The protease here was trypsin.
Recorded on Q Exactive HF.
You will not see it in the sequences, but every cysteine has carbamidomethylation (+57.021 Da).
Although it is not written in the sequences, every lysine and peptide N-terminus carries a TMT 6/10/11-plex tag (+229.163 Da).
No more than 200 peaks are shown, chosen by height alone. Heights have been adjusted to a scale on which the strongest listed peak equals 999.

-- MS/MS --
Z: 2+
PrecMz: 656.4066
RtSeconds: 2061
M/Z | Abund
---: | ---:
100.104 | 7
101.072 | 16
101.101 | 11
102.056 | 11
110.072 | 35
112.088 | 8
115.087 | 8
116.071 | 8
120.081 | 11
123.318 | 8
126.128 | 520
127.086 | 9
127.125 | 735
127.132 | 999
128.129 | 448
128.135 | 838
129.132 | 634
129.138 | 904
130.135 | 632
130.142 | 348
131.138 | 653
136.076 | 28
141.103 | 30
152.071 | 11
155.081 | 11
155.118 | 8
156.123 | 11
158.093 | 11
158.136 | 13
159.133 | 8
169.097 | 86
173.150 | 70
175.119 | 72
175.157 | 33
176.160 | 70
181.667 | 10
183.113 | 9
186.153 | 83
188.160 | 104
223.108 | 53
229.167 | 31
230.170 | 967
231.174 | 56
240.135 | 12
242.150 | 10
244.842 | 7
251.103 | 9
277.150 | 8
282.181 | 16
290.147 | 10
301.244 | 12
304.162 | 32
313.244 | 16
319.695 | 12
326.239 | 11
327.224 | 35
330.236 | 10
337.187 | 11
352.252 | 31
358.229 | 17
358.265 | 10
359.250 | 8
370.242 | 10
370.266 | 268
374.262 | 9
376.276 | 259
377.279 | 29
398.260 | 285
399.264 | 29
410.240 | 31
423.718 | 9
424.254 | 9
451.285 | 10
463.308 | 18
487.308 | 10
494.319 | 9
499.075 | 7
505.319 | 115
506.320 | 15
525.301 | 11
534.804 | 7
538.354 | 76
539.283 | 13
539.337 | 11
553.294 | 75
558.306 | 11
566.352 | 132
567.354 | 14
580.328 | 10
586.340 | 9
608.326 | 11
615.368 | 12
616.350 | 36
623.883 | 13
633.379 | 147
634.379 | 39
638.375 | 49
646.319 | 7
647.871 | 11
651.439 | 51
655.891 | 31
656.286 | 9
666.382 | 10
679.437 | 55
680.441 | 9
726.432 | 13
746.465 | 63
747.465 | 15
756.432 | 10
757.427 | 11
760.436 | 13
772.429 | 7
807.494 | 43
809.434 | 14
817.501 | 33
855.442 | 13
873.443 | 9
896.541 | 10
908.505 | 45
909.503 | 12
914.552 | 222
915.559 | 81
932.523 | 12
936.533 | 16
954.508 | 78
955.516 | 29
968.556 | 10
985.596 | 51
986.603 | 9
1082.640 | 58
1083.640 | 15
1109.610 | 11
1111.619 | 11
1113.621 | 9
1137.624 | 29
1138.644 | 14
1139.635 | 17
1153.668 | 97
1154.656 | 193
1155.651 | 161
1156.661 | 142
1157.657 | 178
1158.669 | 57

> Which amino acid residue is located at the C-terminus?
Lysine [K].

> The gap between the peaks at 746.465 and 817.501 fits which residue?
Subtraction gives 71.036, which matches the residue mass of alanine (A) (71.037).

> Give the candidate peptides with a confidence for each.
PAPAIQEK
Certainty: almost certain, 99%
Competing matches: none close

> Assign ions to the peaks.
127.13 = reporter ion | 230.17 = cleaved tag | 129.14 = reporter ion | 128.14 = reporter ion | 127.13 = reporter ion | 131.14 = reporter ion | 129.13 = reporter ion | 130.14 = reporter ion | 126.13 = reporter ion | 128.13 = reporter ion | 130.14 = reporter ion | 398.26 = b2 | 370.27 = a2 | 376.28 = y1 | 914.55 = y6 | 633.38 = y3 | 566.35 = b4 | 505.32 = y2 | 915.56 = y6 M+1 | 538.35 = a4 | 746.47 = y4 | 231.17 = cleaved tag M+1 | 679.44 = b5 | 651.44 = a5 | 985.60 = y7 | 807.49 = b6 | 634.38 = y3 M+1 | 616.35 = y3-NH3 | 327.22 = b1 | 817.50 = y5 | 410.24 = internal PAIQ | 399.26 = b2 M+1 | 377.28 = y1 M+1 | 282.18 = internal PAI | 101.07 = imm Q | 936.53 = b7 | 747.47 = y4 M+1 | 506.32 = y2 M+1 | 567.35 = b4 M+1 | 539.28 = internal PAIQE | 615.37 = y3-H2O | 240.14 = internal APA | 102.06 = imm E | 358.27 = y1-H2O | 487.31 = y2-H2O | 896.54 = y6-H2O | 968.56 = y7-NH3 | 680.44 = b5 M+1 | 986.60 = y7 M+1 | 359.25 = y1-NH3

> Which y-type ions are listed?
y1, y2, y3, y4, y5, y6 and y7.

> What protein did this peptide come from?
Cardiomyopathy-associated protein 5 (Cmya5, Q70KF4), residues 443 to 450.

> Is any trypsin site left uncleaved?
No.

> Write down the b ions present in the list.
b1, b2, b4, b5, b6 and b7.